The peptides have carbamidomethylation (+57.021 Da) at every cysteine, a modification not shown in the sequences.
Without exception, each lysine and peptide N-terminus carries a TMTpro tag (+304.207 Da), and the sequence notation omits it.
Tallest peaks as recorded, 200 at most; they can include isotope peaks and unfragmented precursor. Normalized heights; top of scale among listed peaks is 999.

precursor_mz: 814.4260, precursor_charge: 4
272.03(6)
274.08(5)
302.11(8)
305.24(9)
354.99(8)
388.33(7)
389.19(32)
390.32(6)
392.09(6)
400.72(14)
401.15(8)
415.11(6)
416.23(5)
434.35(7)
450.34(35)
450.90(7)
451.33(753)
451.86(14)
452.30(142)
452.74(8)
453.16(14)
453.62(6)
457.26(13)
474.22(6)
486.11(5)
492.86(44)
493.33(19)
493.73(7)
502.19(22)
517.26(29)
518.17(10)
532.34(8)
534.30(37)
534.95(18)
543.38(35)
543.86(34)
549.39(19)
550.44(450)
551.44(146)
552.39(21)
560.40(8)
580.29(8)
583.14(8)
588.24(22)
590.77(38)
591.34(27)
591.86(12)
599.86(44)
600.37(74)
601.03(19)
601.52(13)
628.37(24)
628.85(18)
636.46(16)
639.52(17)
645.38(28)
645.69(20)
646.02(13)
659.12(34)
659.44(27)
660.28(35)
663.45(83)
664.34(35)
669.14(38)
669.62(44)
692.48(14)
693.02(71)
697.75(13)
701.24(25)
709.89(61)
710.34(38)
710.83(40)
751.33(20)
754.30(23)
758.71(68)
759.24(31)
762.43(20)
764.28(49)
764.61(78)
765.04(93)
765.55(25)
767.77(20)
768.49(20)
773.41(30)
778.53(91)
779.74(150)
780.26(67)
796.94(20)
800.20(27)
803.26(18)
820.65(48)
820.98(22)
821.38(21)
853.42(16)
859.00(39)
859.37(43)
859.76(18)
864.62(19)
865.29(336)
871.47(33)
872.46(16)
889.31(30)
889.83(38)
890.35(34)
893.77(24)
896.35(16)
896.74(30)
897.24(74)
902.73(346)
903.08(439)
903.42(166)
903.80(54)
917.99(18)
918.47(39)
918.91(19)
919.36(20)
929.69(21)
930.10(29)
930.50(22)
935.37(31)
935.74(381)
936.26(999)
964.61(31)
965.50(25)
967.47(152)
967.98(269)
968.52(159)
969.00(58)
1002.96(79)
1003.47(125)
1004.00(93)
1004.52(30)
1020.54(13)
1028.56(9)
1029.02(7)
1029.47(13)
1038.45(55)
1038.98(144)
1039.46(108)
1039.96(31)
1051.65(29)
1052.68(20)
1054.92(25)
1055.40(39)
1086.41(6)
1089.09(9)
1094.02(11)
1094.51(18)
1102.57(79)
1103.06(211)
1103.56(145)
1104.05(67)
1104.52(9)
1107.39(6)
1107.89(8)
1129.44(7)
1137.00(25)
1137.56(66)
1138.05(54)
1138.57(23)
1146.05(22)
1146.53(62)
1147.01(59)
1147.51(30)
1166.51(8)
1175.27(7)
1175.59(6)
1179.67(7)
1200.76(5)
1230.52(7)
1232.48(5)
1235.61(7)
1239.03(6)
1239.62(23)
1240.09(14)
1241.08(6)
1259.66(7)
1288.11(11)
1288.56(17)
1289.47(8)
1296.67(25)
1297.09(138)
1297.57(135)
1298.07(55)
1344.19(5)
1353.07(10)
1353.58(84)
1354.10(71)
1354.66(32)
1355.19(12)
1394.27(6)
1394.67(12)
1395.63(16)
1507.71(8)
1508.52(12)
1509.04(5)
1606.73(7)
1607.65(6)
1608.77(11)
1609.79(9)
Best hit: TAEHGLATIGYDDEGVAAQSWDLVK - 99%
Molecular formula: C132[13C]14H226N32[15N]4O47
Calculated monoisotopic mass: 3253.6752 Da
Protein's organism: Streptomyces formicae
Residues the ladder does not order: T1-V16
Peak assignments:
* 451.33 = y1
* 550.44 = y2
* 551.44 = y2 13C
* 663.45 = y3
* 664.34 = y3 13C
* 778.53 = y4
* 964.61 = y5
* 967.47 = b16^2
* 1003.47 = b17^2
* 1038.98 = b18^2
* 1051.65 = y6
* 1052.68 = y6 13C
* 1102.57 = b19^2
* 1146.05 = b20^2
* 1297.09 = b22^2
* 1353.58 = b23^2

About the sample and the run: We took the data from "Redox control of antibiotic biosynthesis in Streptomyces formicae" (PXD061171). Source organism: Streptomyces formicae. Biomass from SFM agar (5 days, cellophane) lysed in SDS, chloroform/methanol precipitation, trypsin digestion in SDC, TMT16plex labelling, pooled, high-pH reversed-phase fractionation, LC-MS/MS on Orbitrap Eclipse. Recorded for this sample: material: whole-cell biomass; medium: SFM agar; time: 5 days growth. For digestion, trypsin was used. Mass spectrometer: Orbitrap Eclipse. Fragmentation method: CID. Low-resolution MS/MS; allow 0.5 m/z on fragment masses.